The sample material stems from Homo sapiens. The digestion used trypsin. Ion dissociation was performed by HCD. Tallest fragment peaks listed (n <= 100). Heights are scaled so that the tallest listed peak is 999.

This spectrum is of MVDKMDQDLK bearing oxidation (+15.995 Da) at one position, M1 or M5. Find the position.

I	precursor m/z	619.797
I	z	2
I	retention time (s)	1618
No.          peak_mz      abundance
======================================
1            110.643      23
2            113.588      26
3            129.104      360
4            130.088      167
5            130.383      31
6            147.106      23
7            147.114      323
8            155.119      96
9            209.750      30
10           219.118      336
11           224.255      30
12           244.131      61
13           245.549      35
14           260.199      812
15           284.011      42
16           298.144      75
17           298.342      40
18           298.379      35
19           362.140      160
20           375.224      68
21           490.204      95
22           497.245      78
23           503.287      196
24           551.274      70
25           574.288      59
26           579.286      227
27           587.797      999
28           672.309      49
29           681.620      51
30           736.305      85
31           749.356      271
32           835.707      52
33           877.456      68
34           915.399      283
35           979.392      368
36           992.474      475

Compatible with b3 at 362.140, y6 at 749.356 and y8 at 992.474: M1. Not compatible: M5. The site is M1, that is, M[+15.9949]VDKMDQDLK.

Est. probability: 0.99
Fragment assignments: 129.10 [y1-H2O]; 130.09 [y1-NH3]; 147.11 [y1]; 219.12 [a2]; 244.13 [internal DK]; 260.20 [y2]; 298.14 [b3-CH4SO]; 362.14 [b3]; 375.22 [y3]; 490.20 [b8++]; 503.29 [y4]; 587.80 [precursor-CH4SO++]; 672.31 [b6-CH4SO]; 736.31 [b6]; 749.36 [y6]; 877.46 [y7]; 915.40 [b8-CH4SO]; 979.39 [b8]; 992.47 [y8]